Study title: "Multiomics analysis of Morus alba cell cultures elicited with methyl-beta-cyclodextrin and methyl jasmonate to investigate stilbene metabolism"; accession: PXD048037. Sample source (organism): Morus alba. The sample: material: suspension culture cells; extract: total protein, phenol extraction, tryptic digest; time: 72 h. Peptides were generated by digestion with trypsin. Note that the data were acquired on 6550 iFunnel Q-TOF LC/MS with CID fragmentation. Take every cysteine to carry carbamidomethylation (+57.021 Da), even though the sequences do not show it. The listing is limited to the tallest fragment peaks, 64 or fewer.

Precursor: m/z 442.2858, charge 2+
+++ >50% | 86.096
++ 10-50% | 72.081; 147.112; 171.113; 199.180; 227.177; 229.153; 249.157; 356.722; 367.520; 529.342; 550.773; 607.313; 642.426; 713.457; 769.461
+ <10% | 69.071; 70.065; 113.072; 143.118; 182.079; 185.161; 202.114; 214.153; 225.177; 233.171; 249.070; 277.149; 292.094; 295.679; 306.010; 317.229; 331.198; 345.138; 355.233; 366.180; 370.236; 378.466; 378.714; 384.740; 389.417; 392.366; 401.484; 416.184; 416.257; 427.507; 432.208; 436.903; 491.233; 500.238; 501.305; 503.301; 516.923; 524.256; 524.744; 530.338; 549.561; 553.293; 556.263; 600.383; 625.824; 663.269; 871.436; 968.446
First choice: VAALLLQR, probability 90%
Modified residues: none | Calculated monoisotopic mass: 882.5651 Da | Precursor error: -9.1 ppm | Share of listed intensity explained: 31% | Neutral mass: 882.557 Da | Order not fixed by the main ion series: V1-A2, L6-R8
Annotated peaks: [(72.08, "imm V"), (86.10, "imm L/I"), (143.12, "a2"), (171.11, "b2"), (214.15, "a3"), (355.23, "b4"), (416.26, "y3"), (529.34, "y4"), (642.43, "y5"), (713.46, "y6")]